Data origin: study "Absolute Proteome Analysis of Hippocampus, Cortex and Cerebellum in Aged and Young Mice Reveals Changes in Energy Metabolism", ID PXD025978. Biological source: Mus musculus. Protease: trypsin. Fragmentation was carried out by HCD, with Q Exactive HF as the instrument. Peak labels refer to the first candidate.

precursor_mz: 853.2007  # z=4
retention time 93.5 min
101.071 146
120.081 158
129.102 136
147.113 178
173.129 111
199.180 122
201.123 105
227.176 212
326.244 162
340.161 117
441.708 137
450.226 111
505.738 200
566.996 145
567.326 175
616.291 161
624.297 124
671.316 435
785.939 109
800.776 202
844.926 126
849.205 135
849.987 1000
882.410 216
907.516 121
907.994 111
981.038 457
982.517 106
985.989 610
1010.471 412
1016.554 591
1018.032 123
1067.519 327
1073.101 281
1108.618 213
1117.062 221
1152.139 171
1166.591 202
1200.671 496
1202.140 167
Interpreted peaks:
  101.071 imm(Q)
  120.081 imm(F)
  129.102 y_1-18
  147.113 y_1
  173.129 a_2
  201.123 b_2
  340.161 internal-PNQ
  441.708 b_8^2+
  505.738 b_9^2+
  566.996 y_16^3+
  567.326 y_16^3+ isotope
  624.297 b_12-18^2+
  671.316 b_6
  800.776 y_23^3+
  849.987 y_16^2+
  882.410 b_8
  907.516 y_17^2+
  981.038 y_18^2+
  1010.471 b_9
  1016.554 y_19^2+
  1073.101 y_20^2+
  1108.618 y_21^2+
  1152.139 y_22^2+
  1200.671 y_23^2+
Hits:
1. TVEHGFPNQPSALAFDPELRIMAIGTRSGAVK, probability 90%
Elemental formula: C151H241N43O45S
Precursor error: +3.6 ppm
Bonds covered: 12 of 31
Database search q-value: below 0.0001